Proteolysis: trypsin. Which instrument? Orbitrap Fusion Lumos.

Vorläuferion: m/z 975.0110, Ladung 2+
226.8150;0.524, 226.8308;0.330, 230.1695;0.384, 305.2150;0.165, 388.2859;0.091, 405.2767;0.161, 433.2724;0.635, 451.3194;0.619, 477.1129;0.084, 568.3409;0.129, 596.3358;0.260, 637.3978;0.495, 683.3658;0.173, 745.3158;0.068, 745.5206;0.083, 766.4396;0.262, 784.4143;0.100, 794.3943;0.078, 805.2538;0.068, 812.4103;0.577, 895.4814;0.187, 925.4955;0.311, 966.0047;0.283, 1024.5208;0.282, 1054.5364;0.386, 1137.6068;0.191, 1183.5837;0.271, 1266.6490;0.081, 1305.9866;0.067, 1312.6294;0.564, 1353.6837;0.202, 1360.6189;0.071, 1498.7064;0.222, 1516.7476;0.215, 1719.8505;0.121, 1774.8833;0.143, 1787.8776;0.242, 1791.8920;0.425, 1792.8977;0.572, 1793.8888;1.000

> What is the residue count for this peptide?
A total of 10 residues.

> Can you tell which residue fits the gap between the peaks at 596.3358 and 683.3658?
The distance between the peaks is 87.0300, which fits the residue mass of serine (S), 87.0320.

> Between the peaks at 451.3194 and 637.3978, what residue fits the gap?
They sit 186.0784 apart, and that matches tryptophan (W) (residue mass 186.0793).

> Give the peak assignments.
451.3194 = y1, 637.3978 = y2, 766.4396 = y3, 895.4814 = y4, 1024.5208 = y5, 1137.6068 = y6, 1266.6490 = y7, 1353.6837 = y8, 1516.7476 = y9, 433.2724 = b1, 596.3358 = b2, 683.3658 = b3, 812.4103 = b4, 925.4955 = b5, 1054.5364 = b6, 1183.5837 = b7, 1312.6294 = b8, 1498.7064 = b9, 794.3943 = b4-H2O, 405.2767 = a1, 568.3409 = a2, 784.4143 = a4, 966.0047 = p-H2O++, 305.2150 = whole tag

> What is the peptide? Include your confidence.
(+304.21)-QYSELEEEWK(+304.21)
Chance of being right: 99%

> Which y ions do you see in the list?
y1, y2, y3, y4, y5, y6, y7, y8 and y9.

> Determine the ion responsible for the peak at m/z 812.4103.
At m/z 812.4103 the ion is b4, which denotes the first 4 residues (QYSE), charge 1+.

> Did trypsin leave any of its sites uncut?
It has none.